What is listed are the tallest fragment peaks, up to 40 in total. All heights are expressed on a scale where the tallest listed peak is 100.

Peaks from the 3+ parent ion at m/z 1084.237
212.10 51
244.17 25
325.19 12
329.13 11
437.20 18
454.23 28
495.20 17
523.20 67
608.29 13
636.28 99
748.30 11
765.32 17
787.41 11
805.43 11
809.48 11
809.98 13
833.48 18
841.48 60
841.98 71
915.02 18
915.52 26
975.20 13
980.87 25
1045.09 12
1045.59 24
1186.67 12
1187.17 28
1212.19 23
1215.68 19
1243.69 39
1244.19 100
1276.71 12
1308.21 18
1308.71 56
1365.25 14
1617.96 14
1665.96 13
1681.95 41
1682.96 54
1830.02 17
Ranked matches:
1. C[Pyro-carbamidomethyl]PAPNLEGGPSVFIFPPNIKDVLM[Oxidation]ISLTPK (prob. 35%)
2. none of these (prob. 65%)
Observed mass: 3249.689 Da
Identified fragments:
212.10 51 internal GGP
244.17 25 y2
325.19 12 internal PNL
329.13 11 ?
437.20 18 ?
454.23 28 internal PNLE
495.20 17 a5
523.20 67 b5
608.29 13 a6
636.28 99 b6
748.30 11 b7-NH3
765.32 17 b7
787.41 11 ?
805.43 11 ?
809.48 11 y15-CH4SO++
809.98 13 y15-CH4SO++ 13C
833.48 18 ?
841.48 60 y15++
841.98 71 y15++ 13C
915.02 18 y16++
915.52 26 y16++ 13C
975.20 13 ?
980.87 25 ?
1045.09 12 y18++
1045.59 24 y18++ 13C
1186.67 12 y21++
1187.17 28 y21++ 13C
1212.19 23 ?
1215.68 19 ?
1243.69 39 y23++
1244.19 100 y23++ 13C
1276.71 12 ?
1308.21 18 y24++
1308.71 56 y24++ 13C
1365.25 14 ?
1617.96 14 y15-CH4SO
1665.96 13 ?
1681.95 41 y15
1682.96 54 y15 13C
1830.02 17 ?

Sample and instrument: Organism: Mus musculus. The sample: material: macrophage protein extract; treatment: LPS stimulation overnight; dose: 500 ng/ml LPS; extract: immunoprecipitation with biotinylated monoclonal antibody. Digestion protease: trypsin. Fragmentation by HCD; spectra measured on Orbitrap Fusion Lumos.